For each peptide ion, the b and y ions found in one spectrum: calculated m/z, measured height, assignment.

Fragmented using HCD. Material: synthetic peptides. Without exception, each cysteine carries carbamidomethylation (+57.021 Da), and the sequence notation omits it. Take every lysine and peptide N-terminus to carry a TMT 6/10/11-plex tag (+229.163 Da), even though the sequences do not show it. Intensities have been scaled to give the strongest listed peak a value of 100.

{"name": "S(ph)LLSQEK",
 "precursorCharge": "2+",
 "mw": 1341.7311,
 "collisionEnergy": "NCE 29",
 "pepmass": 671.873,
 "productMz": [376.276, 397.169, 505.318, 510.253, 633.377, 720.409, 833.493, 838.427, 946.577, 967.470],
 "relInt": [85, 82, 41, 14, 49, 100, 52, 4, 45, 14],
 "assignment": ["y1", "b1", "y2", "b2", "y3", "y4", "y5", "b5", "y6", "b6"]}

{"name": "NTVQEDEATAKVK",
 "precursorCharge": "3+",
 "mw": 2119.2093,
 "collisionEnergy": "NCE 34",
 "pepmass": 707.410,
 "productMz": [344.213, 376.276, 416.805, 445.261, 452.323, 475.344, 502.847, 538.366, 544.329, 602.887, 660.400, 672.388, 724.922, 788.951, 801.430, 823.443, 832.602, 838.485, 872.978, 889.009, 903.639, 916.457, 1004.687, 1045.500, 1075.724, 1116.537, 1204.767, 1217.585, 1288.622, 1319.793],
 "relInt": [40, 67, 20, 38, 28, 37, 33, 50, 37, 100, 23, 21, 14, 24, 13, 27, 10, 14, 15, 14, 9, 27, 6, 9, 4, 4, 2, 2, 2, 2],
 "assignment": ["b1", "y1", "y3++", "b2", "y4++", "y2", "y5++", "y6++", "b3", "y7++", "y8++", "b4", "y9++", "y10++", "b5", "b11++", "y3", "y11++", "b12++", "y12++", "y4", "b6", "y5", "b7", "y6", "b8", "y7", "b9", "b10", "y8"]}

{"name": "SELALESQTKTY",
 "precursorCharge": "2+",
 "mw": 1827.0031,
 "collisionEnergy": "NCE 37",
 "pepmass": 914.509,
 "productMz": [317.202, 446.245, 559.329, 630.366, 640.387, 741.434, 743.450, 773.448, 823.972, 869.493, 872.493, 956.525, 959.525, 1085.568, 1087.583, 1188.631, 1198.652, 1269.689, 1382.773, 1511.815],
 "relInt": [25, 100, 72, 97, 23, 25, 41, 16, 7, 10, 44, 28, 16, 19, 13, 8, 15, 14, 7, 4],
 "assignment": ["b1", "b2", "b3", "b4", "y3", "y4", "b5", "b10++", "b11++", "y5", "b6", "y6", "b7", "y7", "b8", "b9", "y8", "y9", "y10", "y11"]}

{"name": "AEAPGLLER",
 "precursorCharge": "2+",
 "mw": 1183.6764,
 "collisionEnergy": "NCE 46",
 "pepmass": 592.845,
 "productMz": [175.119, 294.179, 301.207, 304.162, 417.246, 430.250, 501.287, 530.330, 587.351, 598.340, 655.361, 684.404, 755.441, 768.445, 881.529, 884.484],
 "relInt": [97, 2, 36, 10, 7, 87, 71, 4, 7, 14, 100, 22, 27, 24, 2, 6],
 "assignment": ["y1", "y5++", "b1", "y2", "y3", "b2", "b3", "y4", "y5", "b4", "b5", "y6", "y7", "b6", "b7", "y8"]}

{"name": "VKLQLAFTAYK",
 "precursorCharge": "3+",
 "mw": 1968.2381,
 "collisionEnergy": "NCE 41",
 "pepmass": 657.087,
 "productMz": [329.239, 343.752, 376.276, 400.294, 464.323, 520.865, 539.339, 610.376, 629.918, 680.442, 686.497, 711.424, 799.581, 858.492, 927.639, 929.529, 1040.723, 1042.613, 1111.760, 1170.672, 1258.829],
 "relInt": [18, 18, 45, 21, 100, 48, 34, 31, 15, 8, 8, 31, 5, 19, 11, 15, 6, 6, 5, 3, 3],
 "assignment": ["b1", "b2++", "y1", "b3++", "b4++", "b5++", "y2", "y3", "b7++", "b8++", "b2", "y4", "b3", "y5", "b4", "y6", "b5", "y7", "b6", "y8", "b7"]}

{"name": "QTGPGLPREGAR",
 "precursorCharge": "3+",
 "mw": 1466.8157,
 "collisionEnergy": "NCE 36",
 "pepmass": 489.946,
 "productMz": [175.119, 246.156, 303.178, 343.191, 358.229, 399.733, 428.243, 432.220, 459.276, 476.770, 505.281, 516.298, 518.809, 555.804, 583.330, 611.841, 613.351, 647.359, 670.372, 685.374, 783.456, 798.458, 952.532, 1009.554, 1110.601],
 "relInt": [45, 1, 23, 16, 21, 3, 2, 15, 11, 8, 17, 56, 7, 36, 7, 12, 2, 29, 100, 7, 23, 1, 2, 3, 5],
 "assignment": ["y1", "y2", "y3", "y6++", "b1", "y7++", "y8++", "y4", "b2", "y9++", "y10++", "b3", "b8++", "y11++", "b9++", "b10++", "b4", "b11++", "b5", "y6", "b6", "y7", "y9", "y10", "y11"]}

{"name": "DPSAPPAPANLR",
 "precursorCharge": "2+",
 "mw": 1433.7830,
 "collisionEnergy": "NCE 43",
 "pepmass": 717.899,
 "productMz": [175.119, 288.203, 345.197, 369.716, 402.246, 418.243, 442.250, 473.283, 529.282, 570.336, 600.319, 641.373, 697.372, 738.426, 835.478, 865.462, 906.516, 993.548, 1090.600],
 "relInt": [28, 5, 100, 2, 2, 5, 4, 2, 24, 17, 47, 3, 5, 15, 42, 11, 8, 5, 82],
 "assignment": ["y1", "y2", "b1", "y7++", "y3", "y8++", "b2", "y4", "b3", "y5", "b4", "y6", "b5", "y7", "y8", "b7", "y9", "y10", "y11"]}

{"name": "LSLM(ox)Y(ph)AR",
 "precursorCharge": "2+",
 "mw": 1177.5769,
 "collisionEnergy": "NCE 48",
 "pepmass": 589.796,
 "productMz": [175.119, 246.156, 343.254, 430.286, 489.186, 543.370, 690.406],
 "relInt": [100, 15, 43, 58, 19, 44, 4],
 "assignment": ["y1", "y2", "b1", "b2", "y3", "b3", "b4"]}

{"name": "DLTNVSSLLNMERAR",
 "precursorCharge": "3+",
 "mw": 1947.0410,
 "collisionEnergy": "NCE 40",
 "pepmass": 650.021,
 "productMz": [175.119, 201.632, 246.156, 266.154, 345.197, 402.257, 445.237, 458.281, 559.329, 588.811, 662.340, 673.372, 695.367, 772.440, 776.383, 802.433, 851.953, 859.472, 889.467, 946.504, 1059.588, 1089.583, 1176.615],
 "relInt": [100, 17, 11, 6, 78, 8, 6, 36, 33, 5, 6, 83, 5, 32, 8, 27, 5, 13, 8, 16, 6, 6, 8],
 "assignment": ["y1", "y3++", "y2", "y4++", "b1", "y3", "y7++", "b2", "b3", "y10++", "y5", "b4", "y12++", "b5", "y6", "y14++", "b13++", "b6", "y7", "b7", "b8", "y9", "y10"]}

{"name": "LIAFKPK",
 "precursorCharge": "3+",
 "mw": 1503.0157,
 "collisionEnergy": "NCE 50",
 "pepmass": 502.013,
 "productMz": [343.254, 376.276, 415.797, 456.338, 473.328, 489.331, 516.354, 524.850, 527.375, 581.392, 674.444, 830.586, 1048.692],
 "relInt": [85, 31, 2, 49, 100, 3, 1, 2, 47, 1, 14, 1, 1],
 "assignment": ["b1", "y1", "y3++", "b2", "y2", "y4++", "b5++", "y5++", "b3", "y6++", "b4", "y3", "y5"]}

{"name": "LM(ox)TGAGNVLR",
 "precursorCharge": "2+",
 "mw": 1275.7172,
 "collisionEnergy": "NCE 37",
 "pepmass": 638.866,
 "productMz": [175.119, 288.203, 343.254, 387.271, 490.290, 501.314, 558.336, 591.337, 629.373, 648.359, 686.394, 719.396, 776.417, 787.442, 890.460, 934.477, 989.529, 1102.613],
 "relInt": [100, 11, 56, 4, 8, 2, 9, 4, 8, 7, 82, 9, 11, 38, 34, 7, 13, 5],
 "assignment": ["y1", "y2", "b1", "y3", "b2", "y4", "y5", "b3", "y6", "b4", "y7", "b5", "b6", "y8", "b7", "y9", "b8", "b9"]}

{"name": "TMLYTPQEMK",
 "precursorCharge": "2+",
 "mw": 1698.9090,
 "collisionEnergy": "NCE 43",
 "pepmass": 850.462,
 "productMz": [331.218, 376.276, 431.239, 462.258, 507.316, 575.342, 636.359, 738.406, 764.417, 839.453, 861.470, 962.518, 1064.565, 1125.581, 1193.607, 1238.665],
 "relInt": [72, 38, 2, 100, 35, 82, 18, 40, 6, 16, 51, 8, 2, 3, 2, 2],
 "assignment": ["b1", "y1", "y5++", "b2", "y2", "b3", "y3", "b4", "y4", "b5", "y5", "y6", "b7", "y7", "b8", "y8"]}